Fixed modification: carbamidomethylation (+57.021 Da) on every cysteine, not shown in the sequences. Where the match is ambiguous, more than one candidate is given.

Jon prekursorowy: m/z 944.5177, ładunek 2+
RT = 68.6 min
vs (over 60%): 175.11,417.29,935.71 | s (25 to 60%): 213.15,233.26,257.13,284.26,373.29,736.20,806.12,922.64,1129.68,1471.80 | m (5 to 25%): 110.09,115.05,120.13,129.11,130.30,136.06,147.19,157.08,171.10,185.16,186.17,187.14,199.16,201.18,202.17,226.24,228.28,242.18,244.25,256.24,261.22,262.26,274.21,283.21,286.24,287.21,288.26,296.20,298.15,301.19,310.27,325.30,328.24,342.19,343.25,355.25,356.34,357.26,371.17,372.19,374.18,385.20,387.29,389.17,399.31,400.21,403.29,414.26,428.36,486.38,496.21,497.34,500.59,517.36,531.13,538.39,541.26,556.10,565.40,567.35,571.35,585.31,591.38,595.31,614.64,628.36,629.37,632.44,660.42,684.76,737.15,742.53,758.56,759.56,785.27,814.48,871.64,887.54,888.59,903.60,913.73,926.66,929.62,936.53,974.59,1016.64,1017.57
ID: LFRPGTSIQEVTGEVVR
Certainty: 99%
Modifications: none | Formula: C83H138N24O26 | Monoisotopic mass: 1887.0214 Da | Error: -0.3 ppm | Bond coverage: 8 of 16 | Observed mass: 1887.021 Da
Labelled peaks: 120.13: imm F; 175.11: y1; 233.26: a2; 256.24: y2-H2O; 261.22: b2; 274.21: y2; 373.29: y3; 374.18: y3 13C; 399.31: b3-H2O; 400.21: b3-NH3; 417.29: b3; 486.38: a4; 497.34: b4-NH3; 565.40: y10 2+ or b10 2+; 571.35: b5; 660.42: y6; 742.53: b7-NH3 or y7-NH3; 759.56: y7 or b7; 814.48: y15 2+; 935.71: p-H2O 2+; 1016.64: y9; 1017.57: y9 13C; 1129.68: y10 or b10; 1471.80: y14

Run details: The protein sample was treated with trypsin for digestion. Instrument = Orbitrap Fusion Lumos. Expect fragment mass errors of up to 0.5 m/z.